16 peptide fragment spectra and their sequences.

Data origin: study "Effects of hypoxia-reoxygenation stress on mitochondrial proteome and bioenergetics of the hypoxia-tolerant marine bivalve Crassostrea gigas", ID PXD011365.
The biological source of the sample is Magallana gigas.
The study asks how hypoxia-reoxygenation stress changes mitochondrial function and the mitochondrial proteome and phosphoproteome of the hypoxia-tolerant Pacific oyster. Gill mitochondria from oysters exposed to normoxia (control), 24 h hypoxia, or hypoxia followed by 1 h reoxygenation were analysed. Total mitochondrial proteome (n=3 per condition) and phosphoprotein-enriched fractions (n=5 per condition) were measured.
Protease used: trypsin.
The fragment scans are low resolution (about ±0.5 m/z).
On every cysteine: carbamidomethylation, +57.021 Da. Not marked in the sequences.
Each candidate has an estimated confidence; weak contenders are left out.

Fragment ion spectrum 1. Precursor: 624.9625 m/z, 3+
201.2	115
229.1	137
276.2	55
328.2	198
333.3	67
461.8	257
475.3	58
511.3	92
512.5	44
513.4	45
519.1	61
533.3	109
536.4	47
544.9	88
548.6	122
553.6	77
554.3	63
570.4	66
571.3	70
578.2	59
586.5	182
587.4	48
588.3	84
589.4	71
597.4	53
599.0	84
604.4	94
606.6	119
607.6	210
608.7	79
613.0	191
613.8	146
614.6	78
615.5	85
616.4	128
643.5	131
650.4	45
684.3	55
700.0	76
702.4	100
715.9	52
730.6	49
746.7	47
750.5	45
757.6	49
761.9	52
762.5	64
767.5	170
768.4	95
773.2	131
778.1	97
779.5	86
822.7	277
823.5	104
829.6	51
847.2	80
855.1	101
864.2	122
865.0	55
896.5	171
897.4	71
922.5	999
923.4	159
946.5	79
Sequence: DNSGTINFQEFSSLWK
ID confidence: near certain
Assignments: y2 333.3, b5 475.3, y4 533.3, b10-H2O++ 544.9, b6-H2O 570.4, b6-NH3 571.3, y9++ 586.5, b6 588.3, y10++ 643.5, b7-H2O 684.3, y11++ 700.0, b7 702.4, y6 767.5, y6 13C 768.4, y14++ 822.7, b15-H2O++ 855.1, b15++ 864.2, y7 896.5, y7 13C 897.4

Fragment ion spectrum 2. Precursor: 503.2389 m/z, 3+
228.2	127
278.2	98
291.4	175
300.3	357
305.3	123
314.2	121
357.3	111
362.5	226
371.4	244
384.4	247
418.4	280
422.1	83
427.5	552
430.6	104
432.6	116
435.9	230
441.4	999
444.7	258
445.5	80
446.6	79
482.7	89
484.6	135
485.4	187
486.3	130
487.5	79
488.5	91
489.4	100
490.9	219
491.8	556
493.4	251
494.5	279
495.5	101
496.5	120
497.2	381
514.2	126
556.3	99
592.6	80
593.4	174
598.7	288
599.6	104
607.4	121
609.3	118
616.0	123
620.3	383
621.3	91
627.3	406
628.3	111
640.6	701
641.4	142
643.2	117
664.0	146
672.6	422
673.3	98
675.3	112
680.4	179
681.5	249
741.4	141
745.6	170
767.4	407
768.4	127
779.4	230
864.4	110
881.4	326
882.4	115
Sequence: SHMGTINFNDIMK
ID confidence: near certain
Assignments: y2 278.2, b6++ 314.2, b7++ 371.4, y6++ 384.4, y7++ 441.4, b8++ 444.7, b5 514.2, b11++ 616.0, y5 620.3, y5 13C 621.3, b6 627.3, b6 13C 628.3, b12++ 681.5, b7 741.4, y6 767.4, y6 13C 768.4, y7 881.4, y7 13C 882.4

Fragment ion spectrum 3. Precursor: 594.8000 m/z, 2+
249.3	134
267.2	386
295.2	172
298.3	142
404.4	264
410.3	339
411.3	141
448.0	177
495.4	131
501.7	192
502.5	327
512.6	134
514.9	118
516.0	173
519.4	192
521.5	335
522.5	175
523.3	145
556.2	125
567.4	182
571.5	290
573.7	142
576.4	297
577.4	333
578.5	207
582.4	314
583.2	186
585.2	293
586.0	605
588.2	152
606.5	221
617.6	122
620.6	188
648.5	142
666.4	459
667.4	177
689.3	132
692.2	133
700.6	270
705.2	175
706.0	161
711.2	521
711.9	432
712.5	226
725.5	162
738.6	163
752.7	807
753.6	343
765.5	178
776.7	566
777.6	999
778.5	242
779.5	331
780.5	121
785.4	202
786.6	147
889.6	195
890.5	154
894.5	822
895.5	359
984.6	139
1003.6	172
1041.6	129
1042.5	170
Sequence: FFDLFDKEK
ID confidence: near certain
Assignments: a2 267.2, b2 295.2, y3 404.4, b3 410.3, y7++ 448.0, a4 495.4, y4 519.4, y8++ 521.5, b4 523.3, parent-H2O++ 586.0, y5 666.4, y5 13C 667.4, y6 779.5, y6 13C 780.5, b6 785.4, y7 894.5, y7 13C 895.5, y8 1041.6, b8 1042.5

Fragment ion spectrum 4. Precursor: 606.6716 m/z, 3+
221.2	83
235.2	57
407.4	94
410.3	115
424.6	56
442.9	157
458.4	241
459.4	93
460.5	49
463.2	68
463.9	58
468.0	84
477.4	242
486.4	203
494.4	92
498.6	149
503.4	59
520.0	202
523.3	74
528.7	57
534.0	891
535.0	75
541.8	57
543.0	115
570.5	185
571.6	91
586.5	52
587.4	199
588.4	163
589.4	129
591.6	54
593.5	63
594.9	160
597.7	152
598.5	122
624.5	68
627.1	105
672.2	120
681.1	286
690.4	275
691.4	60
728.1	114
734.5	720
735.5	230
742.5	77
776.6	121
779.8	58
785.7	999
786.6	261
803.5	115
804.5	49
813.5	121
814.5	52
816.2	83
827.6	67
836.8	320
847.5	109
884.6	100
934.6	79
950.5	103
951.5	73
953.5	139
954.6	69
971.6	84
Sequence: TRIEELAASIEFPLTK
ID confidence: near certain
Assignments: b7++ 407.4, b8++ 442.9, y4 458.4, y4 13C 459.4, y8++ 468.0, b9-H2O++ 477.4, b9++ 486.4, y9++ 503.4, b10-H2O++ 534.0, b10++ 543.0, y11-H2O++ 586.5, y5-H2O 587.4, b12++ 681.1, y6 734.5, y6 13C 735.5, b6 742.5, b7 813.5, b7 13C 814.5, b15-H2O++ 827.6, b15++ 836.8, y7 847.5, b8 884.6, y8 934.6, b9-H2O 953.5, b9 971.6

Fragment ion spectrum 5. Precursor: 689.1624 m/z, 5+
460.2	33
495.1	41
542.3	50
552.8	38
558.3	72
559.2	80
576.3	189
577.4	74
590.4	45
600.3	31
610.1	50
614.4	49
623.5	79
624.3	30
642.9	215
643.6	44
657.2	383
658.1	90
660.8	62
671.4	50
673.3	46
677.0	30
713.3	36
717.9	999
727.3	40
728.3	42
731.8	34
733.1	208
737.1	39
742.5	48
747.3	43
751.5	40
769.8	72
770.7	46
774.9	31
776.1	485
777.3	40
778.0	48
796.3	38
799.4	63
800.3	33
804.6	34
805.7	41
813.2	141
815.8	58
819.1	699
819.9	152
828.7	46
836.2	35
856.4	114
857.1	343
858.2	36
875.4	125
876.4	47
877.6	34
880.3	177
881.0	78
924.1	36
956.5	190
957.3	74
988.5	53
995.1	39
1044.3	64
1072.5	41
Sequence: QGQYVPMAIEEQVTVIYAGVKGHLDKIDPSR
ID confidence: very likely
Assignments: b5-NH3 or b10++ 559.2, b5 576.3, b5 13C 577.4, y18+++ 657.2, b6 673.3, y20+++ 733.1, y21+++ 776.1, y22+++ 819.1, b8 875.4, b8 13C 876.4, y24+++ 880.3, y26+++ 956.5, b9 988.5

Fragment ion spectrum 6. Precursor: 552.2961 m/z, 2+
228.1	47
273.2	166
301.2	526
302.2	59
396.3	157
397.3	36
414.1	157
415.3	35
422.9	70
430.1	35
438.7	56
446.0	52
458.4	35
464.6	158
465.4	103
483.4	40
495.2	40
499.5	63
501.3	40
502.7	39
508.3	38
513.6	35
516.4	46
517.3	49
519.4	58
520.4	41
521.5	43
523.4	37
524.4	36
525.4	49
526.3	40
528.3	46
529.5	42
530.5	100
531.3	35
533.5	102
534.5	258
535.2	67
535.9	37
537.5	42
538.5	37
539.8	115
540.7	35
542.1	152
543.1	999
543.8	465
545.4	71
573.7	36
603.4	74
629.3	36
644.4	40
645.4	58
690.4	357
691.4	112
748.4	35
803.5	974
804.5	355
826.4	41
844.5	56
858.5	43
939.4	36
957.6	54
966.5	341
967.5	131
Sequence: HYISGANTIK
ID confidence: near certain
Assignments: a2 273.2, b2 301.2, b3-H2O 396.3, b3-H2O 13C 397.3, b3 414.1, b3 13C 415.3, b4 501.3, y5-H2O 528.3, parent-H2O++ 543.1, y6 603.4, b6 629.3, y7 690.4, y7 13C 691.4, y8 803.5, y8 13C 804.5, b8-H2O 826.4, b8 844.5, b9-H2O 939.4, b9 957.6, y9 966.5, y9 13C 967.5

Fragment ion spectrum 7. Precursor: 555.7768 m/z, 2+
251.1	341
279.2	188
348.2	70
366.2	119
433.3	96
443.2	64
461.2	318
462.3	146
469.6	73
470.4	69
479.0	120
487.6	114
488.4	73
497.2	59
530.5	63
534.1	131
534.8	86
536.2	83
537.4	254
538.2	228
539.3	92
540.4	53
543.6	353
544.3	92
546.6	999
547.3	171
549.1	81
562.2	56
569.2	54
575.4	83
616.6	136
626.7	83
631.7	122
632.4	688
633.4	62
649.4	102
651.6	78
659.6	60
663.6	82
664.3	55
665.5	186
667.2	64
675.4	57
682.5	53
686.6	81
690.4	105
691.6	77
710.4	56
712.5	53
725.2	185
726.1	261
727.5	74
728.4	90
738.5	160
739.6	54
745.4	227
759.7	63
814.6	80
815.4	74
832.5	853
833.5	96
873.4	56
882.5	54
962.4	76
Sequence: DYSIGLWEK
ID confidence: near certain
Assignments: a2 251.1, b2 279.2, b3-H2O 348.2, b3 366.2, b4-H2O 461.2, y3 462.3, b5 536.2, parent-H2O++ 546.6, y4 575.4, y5 632.4, y5 13C 633.4, b6 649.4, y6-H2O 727.5, y6 745.4, y7 832.5, y7 13C 833.5

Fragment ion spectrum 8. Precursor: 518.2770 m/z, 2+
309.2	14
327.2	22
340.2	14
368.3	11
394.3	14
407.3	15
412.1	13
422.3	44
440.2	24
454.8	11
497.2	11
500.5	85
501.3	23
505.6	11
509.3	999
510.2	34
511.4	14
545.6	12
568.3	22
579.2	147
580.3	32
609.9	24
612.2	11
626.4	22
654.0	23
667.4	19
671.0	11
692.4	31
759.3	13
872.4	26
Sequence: QGGTLGDFIK
ID confidence: very likely
Assignments: b4-NH3 327.2, b5-NH3 440.2, parent-H2O++ 509.3, y5 579.2, y5 13C 580.3, y6 692.4, b9-NH3 872.4

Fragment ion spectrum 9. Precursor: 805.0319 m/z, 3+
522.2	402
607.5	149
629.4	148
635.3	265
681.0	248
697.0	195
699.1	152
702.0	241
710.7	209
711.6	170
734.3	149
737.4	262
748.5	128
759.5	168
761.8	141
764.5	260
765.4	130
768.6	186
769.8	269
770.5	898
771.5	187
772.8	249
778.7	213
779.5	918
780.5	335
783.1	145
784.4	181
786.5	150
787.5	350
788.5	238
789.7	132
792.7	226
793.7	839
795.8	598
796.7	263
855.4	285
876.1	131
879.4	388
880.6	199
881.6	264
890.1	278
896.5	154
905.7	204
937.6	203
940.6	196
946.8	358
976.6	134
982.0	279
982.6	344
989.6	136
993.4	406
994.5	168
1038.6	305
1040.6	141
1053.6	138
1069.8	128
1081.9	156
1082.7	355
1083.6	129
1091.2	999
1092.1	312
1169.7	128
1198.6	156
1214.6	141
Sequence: TMTEAAHIPTFGYNDEIDMTR
ID confidence: near certain
Assignments: y4 522.2, y10++ 607.5, b12++ 629.4, y5 635.3, y11++ 681.0, b13-H2O++ 702.0, y6 764.5, y6 13C 765.4, b8 855.4, y7 879.4, b16++ 890.1, b17-H2O++ 937.6, y16++ 940.6, b17++ 946.8, y8 993.4, y8 13C 994.5, y18++ 1040.6, b10 1053.6, y19++ 1091.2

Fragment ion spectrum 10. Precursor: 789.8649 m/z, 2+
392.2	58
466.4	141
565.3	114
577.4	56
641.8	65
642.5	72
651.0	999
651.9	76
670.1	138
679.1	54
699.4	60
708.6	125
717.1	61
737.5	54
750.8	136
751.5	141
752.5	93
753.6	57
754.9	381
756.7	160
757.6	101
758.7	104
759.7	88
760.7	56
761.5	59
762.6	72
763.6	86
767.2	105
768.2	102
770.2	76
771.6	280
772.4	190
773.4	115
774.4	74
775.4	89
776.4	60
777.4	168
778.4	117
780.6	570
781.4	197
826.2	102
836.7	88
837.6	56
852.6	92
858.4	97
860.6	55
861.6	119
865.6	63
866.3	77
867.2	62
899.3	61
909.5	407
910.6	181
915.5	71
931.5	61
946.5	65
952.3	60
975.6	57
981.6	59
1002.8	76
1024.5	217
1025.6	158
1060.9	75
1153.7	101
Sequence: YDFEDGTWVYKR
ID confidence: near certain
Assignments: y3 466.4, y4 565.3, y9++ 577.4, y10++ 651.0, b5 670.1, y11++ 708.6, y5 751.5, parent-H2O++ 780.6, y6 852.6, y7 909.5, y7 13C 910.6, y8 1024.5, y8 13C 1025.6, y9 1153.7

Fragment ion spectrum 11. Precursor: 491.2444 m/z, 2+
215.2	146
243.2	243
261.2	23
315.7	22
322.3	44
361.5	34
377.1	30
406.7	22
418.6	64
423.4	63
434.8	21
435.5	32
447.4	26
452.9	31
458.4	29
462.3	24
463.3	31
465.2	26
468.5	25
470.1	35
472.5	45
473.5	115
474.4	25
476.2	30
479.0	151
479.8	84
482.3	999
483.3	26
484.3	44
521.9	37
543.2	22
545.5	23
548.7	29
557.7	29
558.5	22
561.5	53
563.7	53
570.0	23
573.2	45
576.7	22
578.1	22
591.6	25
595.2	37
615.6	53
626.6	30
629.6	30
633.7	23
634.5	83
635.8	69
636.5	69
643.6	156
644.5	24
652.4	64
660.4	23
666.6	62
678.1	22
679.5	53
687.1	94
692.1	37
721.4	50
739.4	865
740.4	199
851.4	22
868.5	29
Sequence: LESGCIFR
ID confidence: near certain
Assignments: a2 215.2, b2 243.2, y2 322.3, parent-H2O++ 482.3, y5 652.4, b6 660.4, y6-H2O 721.4, y6 739.4, y6 13C 740.4, y7-NH3 851.4, y7 868.5

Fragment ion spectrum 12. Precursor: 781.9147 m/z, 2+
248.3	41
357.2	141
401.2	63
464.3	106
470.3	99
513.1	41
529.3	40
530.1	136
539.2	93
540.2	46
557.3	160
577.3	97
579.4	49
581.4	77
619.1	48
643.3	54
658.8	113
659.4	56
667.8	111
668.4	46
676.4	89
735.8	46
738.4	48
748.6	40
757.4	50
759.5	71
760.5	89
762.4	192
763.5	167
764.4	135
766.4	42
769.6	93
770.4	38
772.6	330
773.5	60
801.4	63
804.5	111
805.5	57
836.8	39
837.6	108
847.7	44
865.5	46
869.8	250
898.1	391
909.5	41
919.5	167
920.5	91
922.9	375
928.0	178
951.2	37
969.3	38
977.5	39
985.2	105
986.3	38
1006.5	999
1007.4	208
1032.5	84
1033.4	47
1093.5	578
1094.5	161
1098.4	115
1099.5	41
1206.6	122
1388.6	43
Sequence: VEQISPFPYDLVR
ID confidence: near certain
Assignments: b3 357.2, b4 470.3, a5 529.3, b5-H2O 539.2, b5 557.3, y11-H2O++ 658.8, y11++ 667.8, y6 762.4, parent-H2O++ 772.6, b7 801.4, y7 909.5, y8 1006.5, y8 13C 1007.4, y9 1093.5, y9 13C 1094.5, y10 1206.6, b12 1388.6

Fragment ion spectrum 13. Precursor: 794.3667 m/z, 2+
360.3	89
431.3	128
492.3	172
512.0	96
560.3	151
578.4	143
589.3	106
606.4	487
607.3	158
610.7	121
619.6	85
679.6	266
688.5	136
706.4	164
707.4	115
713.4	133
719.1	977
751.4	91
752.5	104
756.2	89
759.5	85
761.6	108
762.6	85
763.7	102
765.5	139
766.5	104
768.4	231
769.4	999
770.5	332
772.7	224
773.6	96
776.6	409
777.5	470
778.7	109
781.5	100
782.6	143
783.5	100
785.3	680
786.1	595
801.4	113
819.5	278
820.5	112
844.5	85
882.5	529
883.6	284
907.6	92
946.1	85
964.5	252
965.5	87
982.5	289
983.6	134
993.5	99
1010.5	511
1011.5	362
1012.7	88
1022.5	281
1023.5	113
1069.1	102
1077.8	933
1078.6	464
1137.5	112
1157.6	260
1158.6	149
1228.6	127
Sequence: TEEAFQLYNTESR
ID confidence: near certain
Assignments: b3 360.3, b4 431.3, y4 492.3, b5-H2O 560.3, b5 578.4, y5-NH3 589.3, y5 606.4, y5 13C 607.3, y11++ 679.6, b6 706.4, y6-H2O 751.4, y6 769.4, y6 13C 770.5, parent-H2O++ 785.3, b7-H2O 801.4, b7 819.5, b7 13C 820.5, y7 882.5, y7 13C 883.6, b8-H2O 964.5, b8 982.5, b8 13C 983.6, y8-NH3 993.5, y8 1010.5, y8 13C 1011.5, y9 1157.6, y9 13C 1158.6, y10 1228.6

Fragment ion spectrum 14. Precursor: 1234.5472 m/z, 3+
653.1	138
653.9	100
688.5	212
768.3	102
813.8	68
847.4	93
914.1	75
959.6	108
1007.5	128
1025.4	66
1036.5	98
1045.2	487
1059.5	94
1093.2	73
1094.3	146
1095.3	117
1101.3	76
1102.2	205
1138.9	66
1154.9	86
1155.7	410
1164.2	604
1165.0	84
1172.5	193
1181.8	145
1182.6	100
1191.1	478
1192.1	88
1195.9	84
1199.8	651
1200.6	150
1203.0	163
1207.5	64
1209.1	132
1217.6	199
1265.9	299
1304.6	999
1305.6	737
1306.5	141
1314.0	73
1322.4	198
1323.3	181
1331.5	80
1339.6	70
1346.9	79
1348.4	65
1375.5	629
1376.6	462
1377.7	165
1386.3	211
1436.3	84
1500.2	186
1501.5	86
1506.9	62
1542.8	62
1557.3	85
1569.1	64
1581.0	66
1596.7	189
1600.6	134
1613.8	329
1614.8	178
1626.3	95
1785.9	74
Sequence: NSDWSNNLQINDVIGNTNNNVAPLSCCSFYDR
ID confidence: very likely
Assignments: y11++ 688.5, y6 847.4, y16++ 959.6, y7 or y17-H2O++ 1007.5, y18++ 1045.2, b9 1059.5, y8 1094.3, y8 13C 1095.3, y19++ 1101.3, b21++ 1164.2, b10 1172.5, b22++ 1199.8, y9 1207.5, y22++ 1265.9, y10 or b24++ 1304.6, y23++ 1322.4, b25++ 1348.4, y11 1375.5, y11 13C 1376.6, y24++ 1386.3, y26++ 1500.2, b28-H2O++ 1542.8, b14-NH3 1596.7, y28++ 1600.6, b14 1613.8, b14 13C 1614.8

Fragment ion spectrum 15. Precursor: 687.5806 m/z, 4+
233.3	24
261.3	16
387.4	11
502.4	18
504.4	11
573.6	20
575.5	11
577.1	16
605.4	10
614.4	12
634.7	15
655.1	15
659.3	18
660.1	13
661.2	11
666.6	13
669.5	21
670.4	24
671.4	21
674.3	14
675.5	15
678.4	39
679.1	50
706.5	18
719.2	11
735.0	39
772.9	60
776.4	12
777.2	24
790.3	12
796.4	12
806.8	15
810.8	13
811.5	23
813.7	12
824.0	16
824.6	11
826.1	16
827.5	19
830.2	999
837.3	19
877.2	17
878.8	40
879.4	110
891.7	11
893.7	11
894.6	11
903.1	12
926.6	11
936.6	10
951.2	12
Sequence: LFGDLDADGDGKIVEHEVMMADLTR
ID confidence: very likely
Assignments: a2 233.3, y20+++ 735.0

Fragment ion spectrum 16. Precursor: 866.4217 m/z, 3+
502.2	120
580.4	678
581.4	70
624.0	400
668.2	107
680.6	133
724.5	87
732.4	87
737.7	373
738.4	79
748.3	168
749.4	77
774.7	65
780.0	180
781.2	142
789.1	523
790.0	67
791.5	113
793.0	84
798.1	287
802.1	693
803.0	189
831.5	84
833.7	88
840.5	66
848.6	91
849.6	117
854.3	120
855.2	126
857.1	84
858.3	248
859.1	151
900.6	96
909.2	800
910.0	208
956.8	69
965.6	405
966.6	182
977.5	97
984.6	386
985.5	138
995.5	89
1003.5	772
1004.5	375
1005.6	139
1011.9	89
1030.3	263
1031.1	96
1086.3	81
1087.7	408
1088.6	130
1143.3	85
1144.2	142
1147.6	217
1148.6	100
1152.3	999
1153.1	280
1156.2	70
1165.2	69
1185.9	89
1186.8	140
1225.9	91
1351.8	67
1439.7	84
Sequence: FFEDELTLENLSRPQLQAMCR
ID confidence: near certain
Assignments: y8++ 502.2, y9++ 580.4, y10++ 624.0, b5 668.2, y11++ 680.6, y12++ 737.7, b13-H2O++ 789.1, b13++ 798.1, y13++ 802.1, y14-H2O++ 849.6, y14++ 858.3, y15++ 909.2, y16-H2O++ 956.8, y16++ 965.6, b8-H2O 977.5, b8 995.5, y8 1003.5, y8 13C 1004.5, y17++ 1030.3, y18++ 1087.7, y19++ 1152.3, y20++ 1225.9, b11 1351.8